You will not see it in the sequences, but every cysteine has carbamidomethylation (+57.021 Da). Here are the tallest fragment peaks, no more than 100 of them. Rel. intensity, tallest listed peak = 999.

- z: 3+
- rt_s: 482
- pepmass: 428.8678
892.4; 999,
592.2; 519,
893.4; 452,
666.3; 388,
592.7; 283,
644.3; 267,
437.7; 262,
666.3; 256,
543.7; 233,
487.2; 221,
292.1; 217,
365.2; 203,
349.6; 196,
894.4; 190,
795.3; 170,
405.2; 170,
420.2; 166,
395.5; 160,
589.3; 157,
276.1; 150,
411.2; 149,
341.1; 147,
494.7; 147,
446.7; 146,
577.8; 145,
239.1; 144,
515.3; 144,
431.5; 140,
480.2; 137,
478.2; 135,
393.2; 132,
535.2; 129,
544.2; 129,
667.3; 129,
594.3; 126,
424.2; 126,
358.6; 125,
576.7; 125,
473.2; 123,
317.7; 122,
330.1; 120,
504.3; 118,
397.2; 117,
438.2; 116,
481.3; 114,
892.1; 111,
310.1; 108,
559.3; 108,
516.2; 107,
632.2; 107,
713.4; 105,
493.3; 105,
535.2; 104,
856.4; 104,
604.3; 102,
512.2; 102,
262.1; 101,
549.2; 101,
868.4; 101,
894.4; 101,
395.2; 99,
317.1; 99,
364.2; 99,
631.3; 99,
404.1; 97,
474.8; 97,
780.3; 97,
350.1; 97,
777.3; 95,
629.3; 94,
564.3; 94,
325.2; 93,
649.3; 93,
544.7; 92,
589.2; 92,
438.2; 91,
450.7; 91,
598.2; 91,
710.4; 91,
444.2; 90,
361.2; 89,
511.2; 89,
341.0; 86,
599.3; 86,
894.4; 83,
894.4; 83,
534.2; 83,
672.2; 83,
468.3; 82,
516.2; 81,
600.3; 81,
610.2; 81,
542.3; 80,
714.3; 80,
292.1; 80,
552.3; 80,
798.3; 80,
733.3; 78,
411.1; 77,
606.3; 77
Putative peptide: TPGHPENFETR [99%]
Modified residues: none | Calculated mass: 1283.5895 Da | Precursor mass error: -6.1 ppm | Backbone bonds with an ion: 9 of 10 | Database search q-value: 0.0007
Assigned peaks: y2 276.1 | b6 2+ 310.1 | b4 393.2 | y3 405.2 | y7 2+ 446.7 | y8 2+ 515.3 | y9 2+ 543.7 | y4 552.3 | y10 2+ 592.2 | y5 666.3 | b7 733.3 | y6 795.3 | y7 892.4 | y7 13C 893.4

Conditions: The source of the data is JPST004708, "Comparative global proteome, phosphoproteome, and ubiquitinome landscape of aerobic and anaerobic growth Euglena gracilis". Species of origin: Euglena gracilis. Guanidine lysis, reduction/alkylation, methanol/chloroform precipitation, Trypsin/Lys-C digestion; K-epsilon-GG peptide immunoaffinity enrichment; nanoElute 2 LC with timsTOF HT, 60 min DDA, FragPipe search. Recorded for this sample: strain: NIES-48; material: cells; treatment: aerobic; medium: nitrogen-free modified Cramer-Myers medium pH 3.5; extract: K-epsilon-GG ubiquitin remnant peptide enrichment; method: timsTOF HT, 60 min gradient, DDA. Enzymatic digestion was performed using trypsin. Fragments were measured at unit resolution, so match them within 0.5 m/z.